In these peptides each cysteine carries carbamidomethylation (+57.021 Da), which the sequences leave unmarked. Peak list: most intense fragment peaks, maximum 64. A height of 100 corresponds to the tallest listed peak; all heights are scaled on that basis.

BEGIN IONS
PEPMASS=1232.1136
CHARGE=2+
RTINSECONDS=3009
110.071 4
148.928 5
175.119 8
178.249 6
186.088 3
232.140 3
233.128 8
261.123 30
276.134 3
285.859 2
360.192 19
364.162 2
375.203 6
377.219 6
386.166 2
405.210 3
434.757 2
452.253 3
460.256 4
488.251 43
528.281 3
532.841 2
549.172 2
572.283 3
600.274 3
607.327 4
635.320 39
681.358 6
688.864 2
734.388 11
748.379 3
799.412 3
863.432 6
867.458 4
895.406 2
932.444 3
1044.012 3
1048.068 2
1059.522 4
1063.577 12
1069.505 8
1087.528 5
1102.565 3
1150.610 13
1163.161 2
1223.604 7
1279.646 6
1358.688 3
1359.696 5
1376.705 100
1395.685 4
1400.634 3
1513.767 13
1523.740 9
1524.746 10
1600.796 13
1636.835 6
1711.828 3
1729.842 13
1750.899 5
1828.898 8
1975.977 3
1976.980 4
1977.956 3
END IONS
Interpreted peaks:
  175.119 y1
  405.210 y3
  681.358 y5
  867.458 y7
  1063.577 y9
  1150.610 y10
  1279.646 y11
  1376.705 y12
  688.864 y12^2+
  1513.767 y13
  1600.796 y14
  1729.842 y15
  1828.898 y16
  1975.977 y17
  261.123 b2
  360.192 b3
  488.251 b4
  635.320 b5
  734.388 b6
  863.432 b7
  1087.528 b9
  1358.688 y12-H2O
  748.379 y13-H2O^2+
  1711.828 y15-H2O
  1044.012 y18-NH3^2+
  932.444 b8-H2O
  1069.505 b9-H2O
  233.128 a2
  460.256 a4
  607.327 a5
  1059.522 a9
  1223.604 prec-NH3^2+
  276.134 internal-QF
  364.162 internal-HPE
  375.203 internal-VQF
  110.071 imm H
  1976.980 y17 13C
Proposed peptide: (+26.02)-YAVQFVESHPESPVSVYLTER
Reliability: 90%
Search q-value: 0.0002 | Stretches of unproven order: Y1-A2, P13-V14, S15-V16, Y17-L18, T19-E20

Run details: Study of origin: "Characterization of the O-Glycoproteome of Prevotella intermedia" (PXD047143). The sample material stems from Prevotella intermedia ATCC 25611 = DSM 20706. Conditions of this sample: strain: ATCC 25611. Enzyme: trypsin. Mass spectrometer used: Orbitrap Fusion Lumos.